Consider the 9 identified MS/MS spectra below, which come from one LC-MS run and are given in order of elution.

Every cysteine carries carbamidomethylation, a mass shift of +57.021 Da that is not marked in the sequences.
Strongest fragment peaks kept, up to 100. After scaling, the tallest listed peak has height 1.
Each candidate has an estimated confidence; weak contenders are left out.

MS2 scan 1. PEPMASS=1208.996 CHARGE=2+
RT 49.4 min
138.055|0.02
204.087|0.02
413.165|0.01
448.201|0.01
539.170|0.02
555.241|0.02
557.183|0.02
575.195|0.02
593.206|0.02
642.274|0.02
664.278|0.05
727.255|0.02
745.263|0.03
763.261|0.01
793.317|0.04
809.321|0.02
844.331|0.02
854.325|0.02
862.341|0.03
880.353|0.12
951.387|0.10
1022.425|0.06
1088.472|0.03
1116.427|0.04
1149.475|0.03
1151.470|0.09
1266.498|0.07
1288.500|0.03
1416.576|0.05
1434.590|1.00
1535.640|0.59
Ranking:
- DSSSSESTVTPADEAASESEEGDK picked at isotope +2 (prob. 90%)
Identified fragments: {"y4": 448.201, "y6 +SE": 664.278, "y7 +E": 793.317, "y9 +AS": 951.387, "y10 +A": 1022.425, "y11 +E": 1151.470, "y12 +D": 1266.498, "y14 +PA": 1434.590, "b6": 593.206, "b9 +STV": 880.353, "b16": 1535.640, "y14-H2O": 1416.576, "b6-H2O": 575.195, "b9-H2O": 862.341, "int PADE": 413.165, "int PADEAA": 555.241}

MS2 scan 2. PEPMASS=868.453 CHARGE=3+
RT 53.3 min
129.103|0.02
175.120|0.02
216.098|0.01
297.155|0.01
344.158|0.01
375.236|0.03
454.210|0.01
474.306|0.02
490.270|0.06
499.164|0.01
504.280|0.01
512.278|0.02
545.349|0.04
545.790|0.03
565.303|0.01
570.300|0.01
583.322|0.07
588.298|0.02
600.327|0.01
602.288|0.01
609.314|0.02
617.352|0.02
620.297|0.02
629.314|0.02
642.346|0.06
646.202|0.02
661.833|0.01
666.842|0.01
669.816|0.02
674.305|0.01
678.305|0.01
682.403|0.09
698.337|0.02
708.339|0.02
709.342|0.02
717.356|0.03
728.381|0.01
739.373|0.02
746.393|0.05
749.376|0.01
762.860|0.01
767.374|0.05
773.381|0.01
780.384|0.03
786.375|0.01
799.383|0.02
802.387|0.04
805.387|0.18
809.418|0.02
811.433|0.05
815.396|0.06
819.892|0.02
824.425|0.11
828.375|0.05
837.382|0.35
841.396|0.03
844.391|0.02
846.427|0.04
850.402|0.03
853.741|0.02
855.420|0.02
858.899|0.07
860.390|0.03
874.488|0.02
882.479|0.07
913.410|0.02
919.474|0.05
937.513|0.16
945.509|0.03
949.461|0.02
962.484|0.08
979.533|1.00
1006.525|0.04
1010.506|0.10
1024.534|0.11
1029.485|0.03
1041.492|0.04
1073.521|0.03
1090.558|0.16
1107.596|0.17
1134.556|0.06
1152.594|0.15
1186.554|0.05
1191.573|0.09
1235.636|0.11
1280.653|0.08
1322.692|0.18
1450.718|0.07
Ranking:
- KPAQSAPSGLSQQSQQPAEHAVSLR picked at isotope +1 (prob. 99%)
Identified fragments: {"y1 +R": 175.120, "y3 +SL": 375.236, "y4 +V": 474.306, "y5 +A": 545.349, "y6 +H": 682.403, "y7 +E": 811.433, "y8 +A": 882.479, "y9 +P": 979.533, "y9²⁺": 490.270, "y10 +Q": 1107.596, "y11 +Q": 1235.636, "y12 +S": 1322.692, "y12²⁺": 661.833, "y13 +Q": 1450.718, "y19²⁺": 1010.506, "b5": 512.278, "b6 +A": 583.322, "b9 +PSG": 824.425, "b10 +L": 937.513, "b11 +S": 1024.534, "b12 +Q": 1152.594, "b13 +Q": 1280.653, "b20²⁺": 1029.485, "y10-NH3": 1090.558, "y10-NH3²⁺": 545.790, "y11-H2O²⁺": 609.314, "y13-NH3²⁺": 717.356, "b6-H2O": 565.303, "b11-H2O": 1006.525, "b15-H2O²⁺": 739.373, "int QS": 216.098, "int PAQ": 297.155, "int SQQ": 344.158}

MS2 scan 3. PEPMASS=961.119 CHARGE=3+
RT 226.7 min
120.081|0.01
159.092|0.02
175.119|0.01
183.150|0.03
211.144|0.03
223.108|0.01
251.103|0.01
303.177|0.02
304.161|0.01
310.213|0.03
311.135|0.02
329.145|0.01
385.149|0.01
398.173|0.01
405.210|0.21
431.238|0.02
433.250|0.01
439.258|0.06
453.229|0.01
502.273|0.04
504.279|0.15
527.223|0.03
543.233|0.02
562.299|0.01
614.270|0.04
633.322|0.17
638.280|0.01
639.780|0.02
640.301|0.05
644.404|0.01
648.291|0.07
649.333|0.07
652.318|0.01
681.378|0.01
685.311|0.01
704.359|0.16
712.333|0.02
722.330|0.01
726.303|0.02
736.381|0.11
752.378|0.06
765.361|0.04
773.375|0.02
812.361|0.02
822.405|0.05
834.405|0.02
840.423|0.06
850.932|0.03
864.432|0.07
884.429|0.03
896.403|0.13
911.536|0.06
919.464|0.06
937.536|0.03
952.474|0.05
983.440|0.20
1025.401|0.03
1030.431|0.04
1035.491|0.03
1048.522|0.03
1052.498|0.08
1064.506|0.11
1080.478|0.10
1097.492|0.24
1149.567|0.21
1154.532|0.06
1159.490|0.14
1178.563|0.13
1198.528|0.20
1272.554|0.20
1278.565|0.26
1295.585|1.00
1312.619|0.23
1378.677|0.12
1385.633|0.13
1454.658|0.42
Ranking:
- DTWTEPYHELLSLPTNSCSFAQGAR picked at isotope +1 (prob. 99%)
Identified fragments: {"y1 +R": 175.119, "y3 +GA": 303.177, "y4 +Q": 431.238, "y5 +A": 502.273, "y6 +F": 649.333, "y7 +S": 736.381, "y8 +C": 896.403, "y9 +S": 983.440, "y10 +N": 1097.492, "y11 +T": 1198.528, "y12 +P": 1295.585, "y12²⁺": 648.291, "b8": 1030.431, "b9 +E": 1159.490, "b10 +L": 1272.554, "b11 +L": 1385.633, "y12-NH3": 1278.565, "y12-NH3²⁺": 639.780, "b3-H2O": 385.149, "b12-H2O": 1454.658, "int LP-CO": 183.150, "int LP": 211.144, "int EPYH": 527.223, "imm F": 120.081, "imm W": 159.092}

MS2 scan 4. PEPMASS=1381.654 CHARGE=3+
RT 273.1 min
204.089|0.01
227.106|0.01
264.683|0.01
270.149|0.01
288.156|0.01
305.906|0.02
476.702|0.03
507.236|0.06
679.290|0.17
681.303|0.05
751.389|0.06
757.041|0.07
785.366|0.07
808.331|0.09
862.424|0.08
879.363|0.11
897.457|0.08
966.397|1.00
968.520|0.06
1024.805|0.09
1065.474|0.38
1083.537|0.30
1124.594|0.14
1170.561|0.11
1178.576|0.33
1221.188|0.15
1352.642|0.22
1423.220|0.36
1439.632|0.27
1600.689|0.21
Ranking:
- ASHVINQFADSPTEAISSLSSLSSLCSSSLVSAEGDCATR picked at isotope +1 (prob. 90%)
Identified fragments: {"y4": 507.236, "y6 +GD": 679.290, "y7 +E": 808.331, "y8 +A": 879.363, "y9 +S": 966.397, "y10 +V": 1065.474, "y14": 1439.632, "b8": 897.457, "b10 +AD": 1083.537, "b11 +S": 1170.561, "int ISS": 288.156}

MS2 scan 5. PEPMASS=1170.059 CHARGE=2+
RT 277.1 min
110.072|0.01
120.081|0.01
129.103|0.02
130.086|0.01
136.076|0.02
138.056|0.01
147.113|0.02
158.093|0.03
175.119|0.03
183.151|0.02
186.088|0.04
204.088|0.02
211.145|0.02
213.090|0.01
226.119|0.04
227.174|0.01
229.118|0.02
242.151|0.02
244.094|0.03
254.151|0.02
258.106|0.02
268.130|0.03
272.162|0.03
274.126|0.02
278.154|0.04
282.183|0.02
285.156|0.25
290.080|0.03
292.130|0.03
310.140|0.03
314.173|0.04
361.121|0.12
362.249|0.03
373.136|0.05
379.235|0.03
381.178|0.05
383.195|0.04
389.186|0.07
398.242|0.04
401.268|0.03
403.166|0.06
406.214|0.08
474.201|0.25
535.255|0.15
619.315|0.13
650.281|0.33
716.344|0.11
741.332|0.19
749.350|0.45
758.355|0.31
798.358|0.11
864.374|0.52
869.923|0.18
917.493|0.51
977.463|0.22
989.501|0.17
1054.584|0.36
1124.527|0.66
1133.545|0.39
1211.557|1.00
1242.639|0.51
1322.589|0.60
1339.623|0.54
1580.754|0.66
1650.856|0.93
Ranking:
- NAVLCEALQQSFLDVDEQMK picked at isotope +1 (prob. 99%)
Identified fragments: {"y1 +K": 147.113, "y2 +M": 278.154, "y3 +Q": 406.214, "y4 +E": 535.255, "y5 +D": 650.281, "y6 +V": 749.350, "y7 +D": 864.374, "y8 +L": 977.463, "y9 +F": 1124.527, "y10 +S": 1211.557, "y11 +Q": 1339.623, "y13 +LQ": 1580.754, "b2 +NA": 186.088, "b3 +V": 285.156, "b4 +L": 398.242, "b7 +CEA": 758.355, "y1-H2O": 129.103, "y1-NH3": 130.086, "y3-NH3": 389.186, "y11-NH3": 1322.589, "b3-NH3": 268.130, "b7-NH3": 741.332, "a2": 158.093, "int LD": 229.118, "int LQ": 242.151, "int EQ": 258.106, "int CE": 290.080, "int EAL": 314.173, "int DEQ": 373.136, "int LCE": 403.166, "int LCEA": 474.201, "imm F": 120.081}

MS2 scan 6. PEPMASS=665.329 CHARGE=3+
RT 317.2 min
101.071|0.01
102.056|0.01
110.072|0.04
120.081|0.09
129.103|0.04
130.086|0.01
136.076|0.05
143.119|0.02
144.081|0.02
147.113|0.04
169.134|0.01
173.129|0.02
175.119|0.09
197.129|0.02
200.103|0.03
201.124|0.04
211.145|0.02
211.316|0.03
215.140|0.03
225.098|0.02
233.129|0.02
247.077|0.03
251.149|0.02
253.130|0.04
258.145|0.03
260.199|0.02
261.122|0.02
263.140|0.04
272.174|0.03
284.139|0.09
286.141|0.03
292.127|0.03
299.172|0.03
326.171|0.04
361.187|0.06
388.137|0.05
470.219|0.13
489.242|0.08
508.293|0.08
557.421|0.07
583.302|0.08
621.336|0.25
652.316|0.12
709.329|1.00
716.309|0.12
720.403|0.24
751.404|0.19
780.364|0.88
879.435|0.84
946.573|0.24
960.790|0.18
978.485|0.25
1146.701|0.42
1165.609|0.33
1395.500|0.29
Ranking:
- MDPWWLSVVVAGYQGER picked at isotope +1 (prob. 99%)
Identified fragments: {"y1 +R": 175.119, "y3 +GE": 361.187, "y4 +Q": 489.242, "y5 +Y": 652.316, "y6 +G": 709.329, "y7 +A": 780.364, "y8 +V": 879.435, "b2 +MD": 247.077, "int LS-CO": 173.129, "int LS": 201.124, "int PW": 284.139, "int PWW": 470.219, "int PWWL": 583.302, "imm Q": 101.071, "imm E": 102.056, "imm Y": 136.076}

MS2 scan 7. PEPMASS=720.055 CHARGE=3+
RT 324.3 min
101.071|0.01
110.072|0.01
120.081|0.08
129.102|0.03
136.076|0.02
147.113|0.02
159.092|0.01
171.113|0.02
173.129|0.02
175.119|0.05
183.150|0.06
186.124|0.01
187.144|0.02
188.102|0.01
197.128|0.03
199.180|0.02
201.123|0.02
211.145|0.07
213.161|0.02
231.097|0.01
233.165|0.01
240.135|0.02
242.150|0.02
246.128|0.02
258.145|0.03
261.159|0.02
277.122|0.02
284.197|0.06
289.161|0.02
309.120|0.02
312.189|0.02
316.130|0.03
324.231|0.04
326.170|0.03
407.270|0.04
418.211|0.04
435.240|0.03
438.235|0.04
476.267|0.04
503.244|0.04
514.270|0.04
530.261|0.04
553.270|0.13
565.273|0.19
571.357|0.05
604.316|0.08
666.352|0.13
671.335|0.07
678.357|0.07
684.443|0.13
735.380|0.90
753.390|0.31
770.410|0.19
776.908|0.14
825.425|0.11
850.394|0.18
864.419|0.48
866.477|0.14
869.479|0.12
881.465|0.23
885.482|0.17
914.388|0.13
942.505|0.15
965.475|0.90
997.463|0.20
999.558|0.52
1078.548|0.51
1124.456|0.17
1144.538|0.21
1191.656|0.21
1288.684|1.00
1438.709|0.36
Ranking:
- AAVDGVSAVVPLLTEGIFENR picked at isotope +1 (prob. 99%)
Identified fragments: {"y1 +R": 175.119, "y2 +N": 289.161, "y3 +E": 418.211, "y4 +F": 565.273, "y5 +I": 678.357, "y6 +G": 735.380, "y7 +E": 864.419, "y8 +T": 965.475, "y9 +L": 1078.548, "y10 +L": 1191.656, "y11 +P": 1288.684, "b3 +AAV": 242.150, "b8": 671.335, "b9 +V": 770.410, "b10 +V": 869.479, "int AV": 171.113, "int PL-CO": 183.150, "int VP": 197.128, "int PL": 211.145, "int TE": 231.097, "int IF-CO": 233.165, "int VSA-H2O": 240.135, "int VSA": 258.145, "int IF": 261.159, "imm F": 120.081}

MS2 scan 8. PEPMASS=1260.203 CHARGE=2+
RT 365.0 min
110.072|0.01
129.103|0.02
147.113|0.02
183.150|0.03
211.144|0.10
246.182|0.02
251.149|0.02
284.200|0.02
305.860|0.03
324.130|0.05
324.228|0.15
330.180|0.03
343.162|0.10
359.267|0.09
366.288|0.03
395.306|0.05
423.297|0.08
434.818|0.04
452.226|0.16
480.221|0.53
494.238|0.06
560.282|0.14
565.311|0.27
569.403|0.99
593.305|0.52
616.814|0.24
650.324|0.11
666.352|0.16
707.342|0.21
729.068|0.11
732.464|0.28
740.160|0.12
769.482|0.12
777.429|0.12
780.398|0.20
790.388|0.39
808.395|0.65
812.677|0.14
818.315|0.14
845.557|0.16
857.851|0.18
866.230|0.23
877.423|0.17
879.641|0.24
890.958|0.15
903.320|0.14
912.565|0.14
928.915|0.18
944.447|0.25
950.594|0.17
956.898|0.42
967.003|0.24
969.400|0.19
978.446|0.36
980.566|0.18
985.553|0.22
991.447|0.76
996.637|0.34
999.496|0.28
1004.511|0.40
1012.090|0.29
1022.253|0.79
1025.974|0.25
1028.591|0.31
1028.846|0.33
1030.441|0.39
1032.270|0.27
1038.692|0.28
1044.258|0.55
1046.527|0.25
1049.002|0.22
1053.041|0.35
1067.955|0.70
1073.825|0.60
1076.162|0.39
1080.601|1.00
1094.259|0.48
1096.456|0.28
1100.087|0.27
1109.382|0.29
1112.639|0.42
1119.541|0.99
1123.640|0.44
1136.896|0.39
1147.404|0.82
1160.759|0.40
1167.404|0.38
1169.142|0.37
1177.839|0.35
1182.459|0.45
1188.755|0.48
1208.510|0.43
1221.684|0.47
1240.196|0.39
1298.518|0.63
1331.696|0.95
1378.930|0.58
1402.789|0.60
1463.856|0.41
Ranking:
- GVGEHIGGTPVDLVLNDLYPLIVK picked at isotope +1 (prob. 95%)
- GVGEHIGGTPVDLVLN(+0.98)DLYPLIVK (prob. 5%)
The 1 Da shift has two readings: isotope or deamidation.
Identified fragments, taking the likeliest candidate: {"y1 +K": 147.113, "y2 +V": 246.182, "y3 +I": 359.267, "y5 +PL": 569.403, "y6 +Y": 732.464, "y7 +L": 845.557, "b4": 343.162, "b5 +H": 480.221, "b6 +I": 593.305, "b7 +G": 650.324, "b8 +G": 707.342, "b9 +T": 808.395, "b11 +PV": 1004.511, "b12 +D": 1119.541, "b12²⁺": 560.282, "b13²⁺ +L": 616.814, "b14 +V": 1331.696, "b14²⁺": 666.352, "b9-H2O": 790.388, "b19-NH3²⁺": 967.003, "a2": 129.103, "a5": 452.226, "a6": 565.311, "a9": 780.398, "int GEH": 324.130, "int PLI": 324.228, "int PLIV": 423.297, "imm H": 110.072}

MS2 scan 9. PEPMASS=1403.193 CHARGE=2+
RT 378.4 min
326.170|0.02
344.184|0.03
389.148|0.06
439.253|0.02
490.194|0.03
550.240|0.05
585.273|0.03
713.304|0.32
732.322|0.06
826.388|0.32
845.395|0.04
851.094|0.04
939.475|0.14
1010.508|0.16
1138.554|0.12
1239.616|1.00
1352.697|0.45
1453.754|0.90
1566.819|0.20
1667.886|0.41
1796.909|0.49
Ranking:
- LETLCDLYETLTITQAIIYCNTR picked at isotope +1 (prob. 99%)
Identified fragments: {"y4": 550.240, "y5 +Y": 713.304, "y6 +I": 826.388, "y7 +I": 939.475, "y8 +A": 1010.508, "y9 +Q": 1138.554, "y10 +T": 1239.616, "y11 +I": 1352.697, "y12 +T": 1453.754, "y13 +L": 1566.819, "y14 +T": 1667.886, "y15 +E": 1796.909, "b3 +LET": 344.184, "b6 +LCD": 732.322, "b7 +L": 845.395, "b3-H2O": 326.170, "b4-H2O": 439.253, "int LCD": 389.148, "int TLCD": 490.194}

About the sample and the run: The study's record names Homo sapiens and Toxoplasma gondii RH. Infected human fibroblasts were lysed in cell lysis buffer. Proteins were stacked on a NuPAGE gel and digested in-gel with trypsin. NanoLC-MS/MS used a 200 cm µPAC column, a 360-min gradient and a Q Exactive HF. Conditions of this sample: strain: RH AP2XII-1 mAID / AP2XI-2 mAID; material: infected human foreskin fibroblast cells; genotype: AP2XII-1 and AP2XI-2 conditional double knockdown (auxin-inducible degron); treatment: indole-3-acetic acid (AP2 depletion); time: 48 h; medium: DMEM with 10% fetal bovine serum. Digested with trypsin. Instrument = Q Exactive HF.